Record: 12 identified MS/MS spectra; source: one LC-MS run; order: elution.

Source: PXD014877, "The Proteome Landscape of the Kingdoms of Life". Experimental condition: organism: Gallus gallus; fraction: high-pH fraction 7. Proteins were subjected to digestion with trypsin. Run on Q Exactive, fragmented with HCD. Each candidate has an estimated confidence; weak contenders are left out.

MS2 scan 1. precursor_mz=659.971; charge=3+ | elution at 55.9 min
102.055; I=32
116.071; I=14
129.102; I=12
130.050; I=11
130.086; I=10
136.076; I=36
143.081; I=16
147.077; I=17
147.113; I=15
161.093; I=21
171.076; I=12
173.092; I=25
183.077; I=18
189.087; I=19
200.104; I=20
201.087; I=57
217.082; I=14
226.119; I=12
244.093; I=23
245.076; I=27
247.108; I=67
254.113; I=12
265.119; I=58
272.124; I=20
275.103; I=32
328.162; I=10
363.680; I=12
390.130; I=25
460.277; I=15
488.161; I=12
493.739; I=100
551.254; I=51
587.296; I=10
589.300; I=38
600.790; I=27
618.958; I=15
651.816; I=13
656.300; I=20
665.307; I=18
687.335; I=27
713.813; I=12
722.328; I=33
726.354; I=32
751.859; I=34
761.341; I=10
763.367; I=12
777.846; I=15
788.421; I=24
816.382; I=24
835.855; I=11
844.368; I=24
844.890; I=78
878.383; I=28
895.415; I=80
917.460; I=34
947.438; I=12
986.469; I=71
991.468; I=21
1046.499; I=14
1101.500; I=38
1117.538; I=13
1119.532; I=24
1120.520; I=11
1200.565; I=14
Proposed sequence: STTGEEAEDREPSLTAER
ID confidence: high, 90%
Mods: none
Share of listed intensity explained: 22%
Bonds covered: 7 of 17
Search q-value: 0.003
Organism: Gallus gallus
Residues the ladder does not order: S1-T2, D9-R18
Peak labels:
- 102.055: Imm-E
- 161.093: a2
- 171.076: b2-H2O
- 189.087: b2
- 272.124: b3-H2O
- 587.296: y10²⁺
- 651.816: y11²⁺
- 687.335: y12²⁺
- 751.859: y13²⁺
- 816.382: y14²⁺
- 844.890: y15²⁺
- 895.415: y16²⁺

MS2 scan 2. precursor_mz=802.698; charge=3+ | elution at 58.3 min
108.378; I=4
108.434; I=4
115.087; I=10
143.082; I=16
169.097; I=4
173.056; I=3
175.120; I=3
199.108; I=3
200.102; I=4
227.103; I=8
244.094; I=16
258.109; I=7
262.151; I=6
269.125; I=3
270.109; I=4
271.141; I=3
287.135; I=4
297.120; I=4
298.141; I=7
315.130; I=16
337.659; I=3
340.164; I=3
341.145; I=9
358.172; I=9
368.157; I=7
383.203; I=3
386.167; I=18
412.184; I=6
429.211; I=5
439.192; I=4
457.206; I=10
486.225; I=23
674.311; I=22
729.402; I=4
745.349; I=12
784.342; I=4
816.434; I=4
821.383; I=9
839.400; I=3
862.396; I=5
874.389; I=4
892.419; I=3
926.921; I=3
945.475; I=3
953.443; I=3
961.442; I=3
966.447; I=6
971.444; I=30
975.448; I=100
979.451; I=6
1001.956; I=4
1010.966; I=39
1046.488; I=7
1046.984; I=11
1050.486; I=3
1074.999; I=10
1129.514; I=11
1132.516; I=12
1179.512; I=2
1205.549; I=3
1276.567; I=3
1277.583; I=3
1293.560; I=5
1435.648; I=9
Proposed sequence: AADGAAPERPPEDGTPEAPGEESR
ID confidence: very high, 99%
Mods: none
Share of listed intensity explained: 87%
Bonds covered: 15 of 23
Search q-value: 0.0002
Organism: Gallus gallus
Residues the ladder does not order: P10-D13, G14-T15, P19-E22
Peak labels:
- 115.087: a2
- 143.082: b2
- 169.097: internal AP
- 173.056: internal DG
- 175.120: y1
- 199.108: internal TP
- 200.102: internal GAA
- 227.103: internal PE
- 244.094: internal ADG
- 258.109: b3
- 262.151: y2
- 287.135: a4
- 297.120: b4-H2O
- 298.141: internal APE
- 315.130: b4
- 337.659: y6²⁺
- 358.172: a5
- 368.157: b5-H2O
- 383.203: internal PER
- 386.167: b5
- 429.211: a6
- 439.192: b6-H2O
- 457.206: b6
- 486.225: y9²⁺
- 674.311: y6
- 745.349: y7
- 784.342: y15²⁺
- 821.383: b9-H2O
- 839.400: b9
- 862.396: y16²⁺
- 874.389: y8
- 926.921: y17²⁺
- 966.447: y18-H2O²⁺
- 971.444: y9
- 975.448: y18²⁺
- 1001.956: y19-H2O²⁺
- 1010.966: y19²⁺
- 1046.488: y20²⁺
- 1046.984: y20²⁺ M+1
- 1074.999: y21²⁺
- 1129.514: y11
- 1132.516: y22²⁺
- 1277.583: b13
- 1435.648: b15

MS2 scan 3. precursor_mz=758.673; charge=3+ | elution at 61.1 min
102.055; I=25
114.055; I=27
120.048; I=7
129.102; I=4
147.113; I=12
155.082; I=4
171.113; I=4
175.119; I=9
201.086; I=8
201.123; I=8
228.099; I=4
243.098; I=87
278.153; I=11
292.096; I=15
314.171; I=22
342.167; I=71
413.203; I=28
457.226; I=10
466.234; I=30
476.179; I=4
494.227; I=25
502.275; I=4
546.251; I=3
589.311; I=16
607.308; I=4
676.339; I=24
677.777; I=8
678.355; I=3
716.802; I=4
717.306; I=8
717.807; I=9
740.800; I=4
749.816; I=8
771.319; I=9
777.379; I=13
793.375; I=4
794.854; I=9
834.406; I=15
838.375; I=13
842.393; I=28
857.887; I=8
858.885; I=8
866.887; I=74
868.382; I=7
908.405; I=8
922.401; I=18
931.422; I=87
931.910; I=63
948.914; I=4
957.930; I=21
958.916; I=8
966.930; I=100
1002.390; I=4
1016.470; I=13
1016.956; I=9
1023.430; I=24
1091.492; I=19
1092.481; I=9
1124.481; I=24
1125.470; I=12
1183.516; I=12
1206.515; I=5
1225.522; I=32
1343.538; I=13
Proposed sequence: (+42.01)-AEVAEGSRPEDC(+57.02)PGTSSAQAGR
ID confidence: very high, 99%
Mods: acetylation on the N-terminus and carbamidomethylation on C12
Share of listed intensity explained: 70%
Bonds covered: 18 of 21
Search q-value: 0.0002
Organism: Gallus gallus
Residues the ladder does not order: P9-E10, Q19-G21
Peak labels:
- 102.055: Imm-E
- 114.055: b1
- 155.082: internal PG
- 171.113: internal VA
- 175.119: y1
- 201.086: internal AE
- 243.098: b2
- 314.171: a3
- 342.167: b3
- 413.203: b4
- 457.226: y10-H2O²⁺
- 466.234: y10²⁺
- 502.275: y5
- 546.251: y11²⁺
- 589.311: y6
- 676.339: y7
- 716.802: y14²⁺
- 740.800: b14-NH3²⁺
- 777.379: y8
- 794.854: y15²⁺
- 834.406: y9
- 838.375: y16²⁺
- 842.393: b8
- 857.887: y17-H2O²⁺
- 866.887: y17²⁺
- 922.401: b18²⁺
- 931.422: y18²⁺
- 957.930: y19-H2O²⁺
- 966.930: y19²⁺
- 1016.470: y20²⁺
- 1091.492: y11
- 1183.516: b11
- 1206.515: y12
- 1343.538: b12

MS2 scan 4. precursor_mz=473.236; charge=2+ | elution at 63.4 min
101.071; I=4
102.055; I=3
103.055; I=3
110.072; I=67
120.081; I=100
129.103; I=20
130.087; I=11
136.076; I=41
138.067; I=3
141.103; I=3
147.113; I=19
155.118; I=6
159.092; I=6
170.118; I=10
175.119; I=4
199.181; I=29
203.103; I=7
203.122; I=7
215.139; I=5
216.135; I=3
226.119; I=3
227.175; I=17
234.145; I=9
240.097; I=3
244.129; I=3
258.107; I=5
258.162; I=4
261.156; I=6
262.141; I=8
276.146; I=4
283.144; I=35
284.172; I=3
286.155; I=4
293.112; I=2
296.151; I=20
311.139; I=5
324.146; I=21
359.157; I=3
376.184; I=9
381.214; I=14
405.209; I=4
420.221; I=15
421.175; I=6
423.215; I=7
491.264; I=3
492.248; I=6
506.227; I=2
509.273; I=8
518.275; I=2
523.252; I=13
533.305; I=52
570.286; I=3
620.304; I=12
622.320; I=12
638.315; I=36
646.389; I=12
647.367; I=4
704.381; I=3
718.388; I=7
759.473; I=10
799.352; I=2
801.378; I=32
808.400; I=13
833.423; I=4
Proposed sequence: HWVFNDK
ID confidence: high, 90%
Mods: none
Share of listed intensity explained: 44%
Bonds covered: 6 of 6
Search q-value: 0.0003
Organism: Gallus gallus
Residues the ladder does not order: none
Peak labels:
- 110.072: Imm-H
- 120.081: Imm-F
- 129.103: y1-H2O
- 130.087: y1-NH3
- 147.113: y1
- 159.092: Imm-W
- 244.129: y2-H2O
- 258.162: internal WV-CO
- 262.141: y2
- 286.155: internal WV
- 296.151: a2
- 324.146: b2
- 359.157: y3-NH3
- 376.184: y3
- 423.215: b3
- 506.227: y4-NH3
- 523.252: y4
- 570.286: b4
- 622.320: y5
- 799.352: b6
- 808.400: y6

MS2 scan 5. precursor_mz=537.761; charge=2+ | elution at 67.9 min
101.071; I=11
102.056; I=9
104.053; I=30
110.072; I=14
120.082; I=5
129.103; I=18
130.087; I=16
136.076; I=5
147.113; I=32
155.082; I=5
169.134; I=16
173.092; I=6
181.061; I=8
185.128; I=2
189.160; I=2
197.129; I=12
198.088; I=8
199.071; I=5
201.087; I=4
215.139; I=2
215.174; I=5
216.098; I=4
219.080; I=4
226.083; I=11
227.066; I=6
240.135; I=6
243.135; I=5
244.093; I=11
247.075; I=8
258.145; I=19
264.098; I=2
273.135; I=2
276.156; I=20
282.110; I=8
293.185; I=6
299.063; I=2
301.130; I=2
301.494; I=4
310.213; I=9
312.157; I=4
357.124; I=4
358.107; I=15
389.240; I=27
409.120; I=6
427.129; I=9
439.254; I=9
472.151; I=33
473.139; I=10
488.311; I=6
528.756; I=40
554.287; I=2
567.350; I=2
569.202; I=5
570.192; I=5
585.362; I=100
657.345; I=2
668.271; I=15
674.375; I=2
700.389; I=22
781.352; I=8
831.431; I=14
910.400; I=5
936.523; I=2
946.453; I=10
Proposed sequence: QDMDPVLEK
ID confidence: very high, 99%
Mods: none
Share of listed intensity explained: 83%
Bonds covered: 8 of 8
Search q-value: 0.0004
Organism: Gallus gallus
Residues the ladder does not order: none
Peak labels:
- 101.071: a1
- 102.056: Imm-E
- 104.053: Imm-M
- 129.103: y1-H2O
- 130.087: y1-NH3
- 147.113: y1
- 169.134: internal PV-CO
- 197.129: internal PV
- 215.139: internal LE-CO
- 216.098: a2
- 219.080: internal DM-CO
- 226.083: b2-H2O
- 227.066: b2-NH3
- 243.135: internal LE
- 244.093: b2
- 247.075: internal DM
- 258.145: y2-H2O
- 276.156: y2
- 293.185: y5²⁺
- 310.213: internal PVL
- 312.157: internal DPV
- 357.124: b3-H2O
- 358.107: b3-NH3
- 389.240: y3
- 439.254: internal PVLE
- 472.151: b4-H2O
- 473.139: b4-NH3
- 488.311: y4
- 528.756: prec-H2O²⁺
- 567.350: y5-H2O
- 569.202: b5-H2O
- 570.192: b5-NH3
- 585.362: y5
- 668.271: b6-H2O
- 700.389: y6
- 781.352: b7-H2O
- 831.431: y7
- 910.400: b8-H2O
- 946.453: y8

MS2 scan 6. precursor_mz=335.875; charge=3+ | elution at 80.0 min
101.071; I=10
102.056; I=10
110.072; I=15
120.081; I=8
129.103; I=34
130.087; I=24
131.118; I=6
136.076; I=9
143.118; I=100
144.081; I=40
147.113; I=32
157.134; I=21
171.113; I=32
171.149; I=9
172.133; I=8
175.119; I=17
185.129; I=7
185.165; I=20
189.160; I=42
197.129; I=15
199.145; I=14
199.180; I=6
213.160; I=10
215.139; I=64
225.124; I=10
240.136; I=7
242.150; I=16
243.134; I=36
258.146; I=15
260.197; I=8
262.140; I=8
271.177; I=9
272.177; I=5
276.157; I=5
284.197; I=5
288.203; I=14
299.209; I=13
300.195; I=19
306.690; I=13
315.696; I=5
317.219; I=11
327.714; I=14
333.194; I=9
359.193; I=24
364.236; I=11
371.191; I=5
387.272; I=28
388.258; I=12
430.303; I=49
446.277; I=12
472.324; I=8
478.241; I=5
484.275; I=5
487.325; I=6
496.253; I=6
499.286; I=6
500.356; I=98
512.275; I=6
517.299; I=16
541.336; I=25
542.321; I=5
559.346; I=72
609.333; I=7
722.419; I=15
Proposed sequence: LAVLLHPDK
ID confidence: high, 90%
Mods: none
Share of listed intensity explained: 17%
Bonds covered: 7 of 8
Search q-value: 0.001
Residues the ladder does not order: L1-A2
Peak labels:
- 110.072: Imm-H
- 129.103: y1-H2O
- 130.087: y1-NH3
- 147.113: y1
- 157.134: a2
- 185.129: b2
- 262.140: y2
- 284.197: b3
- 359.193: y3
- 478.241: y4-H2O
- 496.253: y4
- 609.333: y5
- 722.419: y6

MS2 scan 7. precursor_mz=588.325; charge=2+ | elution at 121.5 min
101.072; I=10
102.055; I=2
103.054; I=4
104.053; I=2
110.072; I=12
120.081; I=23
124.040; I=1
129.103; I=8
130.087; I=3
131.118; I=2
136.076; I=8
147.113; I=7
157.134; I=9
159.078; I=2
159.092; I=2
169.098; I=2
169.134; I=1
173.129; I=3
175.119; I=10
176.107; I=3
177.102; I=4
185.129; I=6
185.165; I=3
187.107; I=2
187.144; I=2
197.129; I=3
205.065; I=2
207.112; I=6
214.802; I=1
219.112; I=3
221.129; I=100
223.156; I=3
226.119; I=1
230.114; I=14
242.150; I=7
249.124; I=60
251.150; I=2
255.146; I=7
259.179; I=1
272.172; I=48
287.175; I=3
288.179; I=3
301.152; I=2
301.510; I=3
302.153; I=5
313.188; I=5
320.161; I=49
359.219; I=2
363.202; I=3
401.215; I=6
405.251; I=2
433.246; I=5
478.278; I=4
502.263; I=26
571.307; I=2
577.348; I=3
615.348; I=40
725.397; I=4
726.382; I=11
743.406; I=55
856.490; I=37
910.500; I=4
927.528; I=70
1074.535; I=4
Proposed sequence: TFALQLTEPR
ID confidence: very high, 99%
Mods: none
Share of listed intensity explained: 82%
Bonds covered: 8 of 9
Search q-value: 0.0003
Organism: Gallus gallus
Residues the ladder does not order: T1-F2
Peak labels:
- 101.072: Imm-Q
- 102.055: Imm-E
- 120.081: Imm-F
- 157.134: internal AL-CO
- 175.119: y1
- 185.129: internal AL
- 219.112: internal FA
- 221.129: a2
- 242.150: internal LQ
- 249.124: b2
- 255.146: y2-NH3
- 272.172: y2
- 302.153: b3-H2O
- 313.188: internal ALQ
- 320.161: b3
- 363.202: y6-H2O²⁺
- 401.215: y3
- 405.251: a4
- 433.246: b4
- 502.263: y4
- 615.348: y5
- 725.397: y6-H2O
- 726.382: y6-NH3
- 743.406: y6
- 856.490: y7
- 910.500: y8-NH3
- 927.528: y8

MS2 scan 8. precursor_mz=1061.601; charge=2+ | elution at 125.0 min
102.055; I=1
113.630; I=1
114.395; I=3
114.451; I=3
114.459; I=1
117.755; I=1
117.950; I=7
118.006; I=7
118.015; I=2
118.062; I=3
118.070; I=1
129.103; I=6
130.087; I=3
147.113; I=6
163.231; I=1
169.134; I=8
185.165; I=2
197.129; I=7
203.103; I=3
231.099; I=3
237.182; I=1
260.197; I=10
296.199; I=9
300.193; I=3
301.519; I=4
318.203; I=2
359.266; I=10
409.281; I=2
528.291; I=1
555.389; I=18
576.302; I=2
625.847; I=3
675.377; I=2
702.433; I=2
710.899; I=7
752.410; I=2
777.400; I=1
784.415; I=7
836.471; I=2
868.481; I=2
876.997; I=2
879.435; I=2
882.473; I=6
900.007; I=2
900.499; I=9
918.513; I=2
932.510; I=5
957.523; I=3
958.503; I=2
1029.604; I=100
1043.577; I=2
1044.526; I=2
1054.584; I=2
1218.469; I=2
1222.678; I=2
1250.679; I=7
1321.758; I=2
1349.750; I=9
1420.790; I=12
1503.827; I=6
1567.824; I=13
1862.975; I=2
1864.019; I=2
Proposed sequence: IREELASTGPPVVAM(+15.99)PVVIK
ID confidence: high, 90%
Mods: oxidation on M15
Share of listed intensity explained: 69%
Bonds covered: 8 of 19
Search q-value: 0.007
Residues the ladder does not order: I1-P11, P16-V17
Peak labels:
- 102.055: Imm-E
- 129.103: y1-H2O
- 130.087: y1-NH3
- 147.113: y1
- 260.197: y2
- 296.199: internal PVV
- 359.266: y3
- 409.281: internal PVVI
- 555.389: y5
- 576.302: b11²⁺
- 625.847: b12²⁺
- 675.377: b13²⁺
- 702.433: y6
- 710.899: b14²⁺
- 784.415: b15²⁺
- 882.473: b17²⁺
- 1029.604: prec-CH4SO²⁺
- 1222.678: a12
- 1250.679: b12
- 1321.758: a13
- 1349.750: b13
- 1420.790: b14
- 1503.827: b15-CH4SO
- 1567.824: b15

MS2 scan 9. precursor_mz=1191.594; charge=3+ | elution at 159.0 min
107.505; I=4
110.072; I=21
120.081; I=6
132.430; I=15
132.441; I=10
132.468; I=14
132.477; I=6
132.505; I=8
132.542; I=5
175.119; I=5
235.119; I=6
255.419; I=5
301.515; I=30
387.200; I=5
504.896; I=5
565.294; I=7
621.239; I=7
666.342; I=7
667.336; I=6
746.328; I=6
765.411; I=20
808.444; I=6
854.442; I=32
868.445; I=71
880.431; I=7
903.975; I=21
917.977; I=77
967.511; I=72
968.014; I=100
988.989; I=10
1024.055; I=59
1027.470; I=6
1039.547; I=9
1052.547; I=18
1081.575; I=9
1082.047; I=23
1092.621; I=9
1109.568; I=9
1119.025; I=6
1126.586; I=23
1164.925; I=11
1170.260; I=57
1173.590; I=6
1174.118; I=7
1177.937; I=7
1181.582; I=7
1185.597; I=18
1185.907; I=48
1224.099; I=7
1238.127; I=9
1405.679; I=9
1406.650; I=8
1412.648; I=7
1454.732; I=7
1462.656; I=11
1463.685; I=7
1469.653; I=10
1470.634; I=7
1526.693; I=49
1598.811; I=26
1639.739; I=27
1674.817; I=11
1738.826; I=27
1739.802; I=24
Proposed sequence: TERPVNSAALSPIFDHVVLGGGQEAM(+15.99)DVTTTSTR
ID confidence: very high, 99%
Mods: oxidation on M26
Share of listed intensity explained: 70%
Bonds covered: 20 of 33
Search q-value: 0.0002
Organism: Gallus gallus
Residues the ladder does not order: T1-R3, P4-L10, P12-I13, F14-D15, T30-T33
Peak labels:
- 110.072: Imm-H
- 120.081: Imm-F
- 175.119: y1
- 387.200: b3
- 565.294: y5
- 666.342: y6
- 765.411: y7
- 868.445: b16²⁺
- 880.431: y8
- 917.977: b17²⁺
- 967.511: b18²⁺
- 968.014: b18²⁺ M+1
- 1024.055: b19²⁺
- 1027.470: y9
- 1039.547: b10
- 1052.547: b20²⁺
- 1109.568: b22²⁺
- 1119.025: y21²⁺
- 1126.586: b11
- 1170.260: prec-CH4SO³⁺
- 1173.590: b23²⁺
- 1185.597: prec-H2O³⁺
- 1185.907: prec-NH3³⁺
- 1224.099: y23²⁺
- 1238.127: b24²⁺
- 1412.648: y13
- 1469.653: y14
- 1526.693: y15
- 1598.811: b15
- 1639.739: y16
- 1738.826: y17

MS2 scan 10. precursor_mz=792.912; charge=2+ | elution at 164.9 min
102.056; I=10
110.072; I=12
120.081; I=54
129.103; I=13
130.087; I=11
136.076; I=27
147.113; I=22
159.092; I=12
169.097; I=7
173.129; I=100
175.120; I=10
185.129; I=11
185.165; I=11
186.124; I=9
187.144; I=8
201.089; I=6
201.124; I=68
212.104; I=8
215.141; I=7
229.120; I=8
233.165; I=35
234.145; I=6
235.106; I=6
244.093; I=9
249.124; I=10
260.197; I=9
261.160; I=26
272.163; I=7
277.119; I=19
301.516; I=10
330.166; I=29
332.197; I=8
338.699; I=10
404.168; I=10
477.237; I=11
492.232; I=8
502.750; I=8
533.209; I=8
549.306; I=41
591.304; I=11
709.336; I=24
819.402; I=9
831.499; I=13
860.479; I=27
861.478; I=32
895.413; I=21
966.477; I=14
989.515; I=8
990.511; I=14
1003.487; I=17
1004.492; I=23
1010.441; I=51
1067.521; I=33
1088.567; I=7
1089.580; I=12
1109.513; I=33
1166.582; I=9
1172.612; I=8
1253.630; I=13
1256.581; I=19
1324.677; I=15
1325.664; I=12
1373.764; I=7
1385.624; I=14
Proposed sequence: LFASVTFEVVEESK
ID confidence: very high, 99%
Mods: none
Share of listed intensity explained: 27%
Bonds covered: 10 of 13
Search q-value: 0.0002
Organism: Gallus gallus
Residues the ladder does not order: L1-F2, E8-V9
Peak labels:
- 102.056: Imm-E
- 120.081: Imm-F
- 129.103: y1-H2O
- 130.087: y1-NH3
- 147.113: y1
- 233.165: a2
- 234.145: y2
- 261.160: b2
- 332.197: b3
- 477.237: internal VTFE
- 492.232: y4
- 591.304: y5
- 819.402: y7
- 966.477: y8
- 1067.521: y9
- 1166.582: y10
- 1253.630: y11
- 1324.677: y12

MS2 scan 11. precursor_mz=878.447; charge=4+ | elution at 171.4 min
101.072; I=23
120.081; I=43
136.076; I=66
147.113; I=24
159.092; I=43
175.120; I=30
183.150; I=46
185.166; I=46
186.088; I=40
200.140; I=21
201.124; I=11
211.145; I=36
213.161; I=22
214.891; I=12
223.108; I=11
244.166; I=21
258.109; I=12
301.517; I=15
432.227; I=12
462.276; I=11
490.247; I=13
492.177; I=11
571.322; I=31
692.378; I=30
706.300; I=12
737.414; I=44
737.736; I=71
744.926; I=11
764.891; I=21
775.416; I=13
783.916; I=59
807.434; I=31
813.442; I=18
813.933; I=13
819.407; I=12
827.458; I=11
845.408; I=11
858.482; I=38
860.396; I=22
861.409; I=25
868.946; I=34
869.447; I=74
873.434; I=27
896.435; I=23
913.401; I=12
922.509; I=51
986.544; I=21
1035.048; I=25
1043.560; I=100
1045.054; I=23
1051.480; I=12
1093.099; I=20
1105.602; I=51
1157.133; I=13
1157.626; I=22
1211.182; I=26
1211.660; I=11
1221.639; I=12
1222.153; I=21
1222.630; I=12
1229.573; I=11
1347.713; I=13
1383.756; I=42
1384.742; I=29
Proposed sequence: GQEEYVLSYEQVNQQEVNYTRPVIVLGPMK
ID confidence: high, 90%
Mods: none
Share of listed intensity explained: 28%
Bonds covered: 11 of 29
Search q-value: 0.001
Organism: Gallus gallus
Residues the ladder does not order: G1-Q2, E3-V6, L7-Y9, E16-L26, G27-M29
Peak labels:
- 101.072: Imm-Q
- 136.076: Imm-Y
- 147.113: y1
- 186.088: b2
- 432.227: y4
- 706.300: b6
- 858.482: y15²⁺
- 922.509: y16²⁺
- 986.544: y17²⁺
- 1035.048: y18-NH3²⁺
- 1043.560: y18²⁺
- 1051.480: b9-H2O
- 1093.099: y19²⁺
- 1157.133: y20²⁺
- 1157.626: y20²⁺ M+1
- 1221.639: y21²⁺

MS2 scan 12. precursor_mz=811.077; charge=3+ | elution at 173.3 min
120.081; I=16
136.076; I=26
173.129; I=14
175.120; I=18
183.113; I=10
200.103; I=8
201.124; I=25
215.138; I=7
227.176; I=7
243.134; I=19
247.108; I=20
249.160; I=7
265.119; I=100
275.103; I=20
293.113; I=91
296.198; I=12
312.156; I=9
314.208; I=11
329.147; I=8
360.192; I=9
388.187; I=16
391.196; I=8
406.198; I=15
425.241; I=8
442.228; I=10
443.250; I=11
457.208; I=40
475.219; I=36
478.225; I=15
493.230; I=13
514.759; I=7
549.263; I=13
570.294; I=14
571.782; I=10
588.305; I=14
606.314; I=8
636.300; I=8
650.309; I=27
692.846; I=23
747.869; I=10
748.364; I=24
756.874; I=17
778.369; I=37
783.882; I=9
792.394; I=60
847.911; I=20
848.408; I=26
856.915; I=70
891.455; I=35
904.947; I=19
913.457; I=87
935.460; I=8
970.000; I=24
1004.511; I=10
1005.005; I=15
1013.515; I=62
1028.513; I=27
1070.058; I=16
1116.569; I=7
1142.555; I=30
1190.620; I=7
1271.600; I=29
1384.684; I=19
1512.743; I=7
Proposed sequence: EYISLLEAQLENHLQTASSER
ID confidence: very high, 99%
Mods: none
Share of listed intensity explained: 90%
Bonds covered: 18 of 20
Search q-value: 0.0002
Organism: Gallus gallus
Residues the ladder does not order: E1-Y2, S19-E20
Peak labels:
- 136.076: Imm-Y
- 173.129: internal IS-CO
- 175.120: y1
- 183.113: internal IS-H2O
- 200.103: internal AQ
- 201.124: internal IS
- 215.138: internal LE-CO
- 227.176: internal LL
- 243.134: internal LE
- 265.119: a2
- 275.103: b2-H2O
- 293.113: b2
- 296.198: internal ISL-H2O
- 314.208: internal ISL
- 329.147: internal EAQ
- 388.187: b3-H2O
- 391.196: y3
- 406.198: b3
- 442.228: internal LEAQ
- 443.250: internal SLLE
- 475.219: b4-H2O
- 478.225: y4
- 493.230: b4
- 514.759: y9²⁺
- 549.263: y5
- 571.782: y10²⁺
- 588.305: b5-H2O
- 606.314: b5
- 636.300: y11²⁺
- 650.309: y6
- 692.846: y12²⁺
- 747.869: y13-H2O²⁺
- 748.364: y13-NH3²⁺
- 756.874: y13²⁺
- 778.369: y7
- 783.882: y14-NH3²⁺
- 792.394: y14²⁺
- 847.911: y15-H2O²⁺
- 848.408: y15-NH3²⁺
- 856.915: y15²⁺
- 891.455: y8
- 904.947: y16-NH3²⁺
- 913.457: y16²⁺
- 970.000: y17²⁺
- 1004.511: y18-H2O²⁺
- 1005.005: y18-NH3²⁺
- 1013.515: y18²⁺
- 1028.513: y9
- 1070.058: y19²⁺
- 1142.555: y10
- 1271.600: y11
- 1384.684: y12
- 1512.743: y13